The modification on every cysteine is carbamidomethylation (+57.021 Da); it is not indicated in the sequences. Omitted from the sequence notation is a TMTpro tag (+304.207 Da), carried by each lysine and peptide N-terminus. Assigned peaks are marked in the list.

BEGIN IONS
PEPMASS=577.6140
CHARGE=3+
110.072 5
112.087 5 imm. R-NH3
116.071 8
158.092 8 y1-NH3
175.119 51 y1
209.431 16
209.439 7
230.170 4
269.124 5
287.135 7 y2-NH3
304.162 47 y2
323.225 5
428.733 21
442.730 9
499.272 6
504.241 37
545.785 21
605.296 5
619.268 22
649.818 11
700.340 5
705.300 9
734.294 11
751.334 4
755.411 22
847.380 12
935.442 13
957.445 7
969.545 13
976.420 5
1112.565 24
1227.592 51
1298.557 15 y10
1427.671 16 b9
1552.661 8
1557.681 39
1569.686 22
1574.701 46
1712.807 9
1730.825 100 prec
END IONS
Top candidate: QEM(+15.99)M(+15.99)ITDLEER
ID confidence: 0.90
Modified residues: oxidation on M3 and oxidation on M4 | Share of listed intensity explained: 34% | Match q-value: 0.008 | Protein: Myosin-10 isoform X1 (LOC103064982, A0A9F5N6L5) | Position in protein: 1038-1048 | Organism: Python bivittatus | Observed mass: 1729.820 Da | Residues the ladder does not order: E2-E9

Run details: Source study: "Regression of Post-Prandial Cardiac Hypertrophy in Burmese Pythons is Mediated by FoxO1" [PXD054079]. The sample originates from Python bivittatus. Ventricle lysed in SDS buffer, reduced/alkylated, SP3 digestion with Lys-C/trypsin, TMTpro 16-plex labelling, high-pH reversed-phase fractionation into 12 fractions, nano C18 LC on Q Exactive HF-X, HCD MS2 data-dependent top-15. Recorded for this sample: material: heart ventricle tissue; mixed: pooled feeding timepoints (TMT multiplex). Protease used: trypsin. Measured on Q Exactive HF-X. Fragments with a clear isotope pattern were recalculated as singly charged ions.